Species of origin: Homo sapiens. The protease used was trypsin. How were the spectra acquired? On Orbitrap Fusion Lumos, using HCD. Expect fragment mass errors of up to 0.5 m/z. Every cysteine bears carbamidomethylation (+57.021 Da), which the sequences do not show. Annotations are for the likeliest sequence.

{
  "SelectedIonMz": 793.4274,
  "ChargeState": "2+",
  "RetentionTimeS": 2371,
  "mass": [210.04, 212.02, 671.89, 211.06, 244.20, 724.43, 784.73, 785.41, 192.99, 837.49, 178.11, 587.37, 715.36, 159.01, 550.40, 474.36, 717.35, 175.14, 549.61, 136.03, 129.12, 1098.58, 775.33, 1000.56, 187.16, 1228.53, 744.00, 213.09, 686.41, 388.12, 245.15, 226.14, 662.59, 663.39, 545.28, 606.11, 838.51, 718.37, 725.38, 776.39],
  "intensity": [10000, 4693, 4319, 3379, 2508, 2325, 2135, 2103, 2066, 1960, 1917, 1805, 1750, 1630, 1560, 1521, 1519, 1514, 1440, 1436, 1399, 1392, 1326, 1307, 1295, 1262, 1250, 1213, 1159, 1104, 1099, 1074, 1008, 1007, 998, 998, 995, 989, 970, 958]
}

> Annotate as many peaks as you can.
m/z 175.14: y1 +R
m/z 474.36: y4 +SVL
m/z 587.37: y5 +L
m/z 724.43: y6 +H
m/z 837.49: y7 +L
m/z 1000.56: y8 +Y
m/z 1228.53: y10 +NN
m/z 715.36: y12^2 +NS
m/z 744.00: y13^2 +G
m/z 129.12: a2
m/z 784.73: parent-H2O^2
m/z 136.03: imm(Y)
m/z 725.38: y6 isotope
m/z 838.51: y7 isotope

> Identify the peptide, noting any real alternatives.
1. VGNSNNYLHLSVLR, probability 98%

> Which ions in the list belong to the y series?
y1, y4, y5, y6, y7, y8, y10, y12 and y13.

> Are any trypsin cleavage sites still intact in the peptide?
No site was missed.